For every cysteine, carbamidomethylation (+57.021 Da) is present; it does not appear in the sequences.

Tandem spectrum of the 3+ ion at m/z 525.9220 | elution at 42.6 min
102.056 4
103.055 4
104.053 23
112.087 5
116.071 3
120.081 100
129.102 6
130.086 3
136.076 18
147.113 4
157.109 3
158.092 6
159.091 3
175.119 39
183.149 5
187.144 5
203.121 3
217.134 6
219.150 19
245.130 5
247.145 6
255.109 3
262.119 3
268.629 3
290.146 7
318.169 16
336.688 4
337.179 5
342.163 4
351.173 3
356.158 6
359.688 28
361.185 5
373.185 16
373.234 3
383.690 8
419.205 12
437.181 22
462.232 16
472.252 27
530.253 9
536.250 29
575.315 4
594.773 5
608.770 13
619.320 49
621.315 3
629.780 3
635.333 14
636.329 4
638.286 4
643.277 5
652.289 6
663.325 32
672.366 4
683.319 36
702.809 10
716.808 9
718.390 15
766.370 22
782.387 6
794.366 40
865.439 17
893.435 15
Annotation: 120.081 (imm(F)) | 619.320 (y5-CH4SO) | 794.366 (b6) | 175.119 (y1) | 683.319 (y5) | 663.325 (b5) | 536.250 (y4) | 472.252 (y4-CH4SO) | 104.053 (imm(M)) | 437.181 (y3) | 766.370 (a6) | 219.150 (internal VF-CO) | 865.439 (a7) | 373.185 (y3-CH4SO) | 718.390 (y6-CH4SO) | 893.435 (b7) | 635.333 (a5) | 419.205 (b3) | 290.146 (y2) | 247.145 (internal VF) | 217.134 (internal PF-CO) | 782.387 (y6) | 158.092 (y1-NH3) | 245.130 (internal PF) | 112.087 (imm(R-NH3)) | 342.163 (y5++) | 268.629 (y4++) | 157.109 (y1-H2O)
Proposed peptides:
1. FDRPFMVFVM[Oxidation]DR - 99%
Modifications: oxidation on M10
Intensity explained: 71%
Backbone bonds with an ion: 8 of 11
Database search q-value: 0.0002
From protein: Thyroxine-binding globulin (LOC106585699, A0A1S3PJY5)
Protein's organism: Salmo salar
Order taken from the database: F1-R3, P4-F5

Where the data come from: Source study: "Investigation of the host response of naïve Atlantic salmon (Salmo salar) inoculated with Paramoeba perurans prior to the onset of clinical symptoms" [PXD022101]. Sample organism: Salmo salar. The sample: material: blood serum. Proteolysis was carried out with trypsin. MS instrument: Q Exactive | fragmentation: HCD.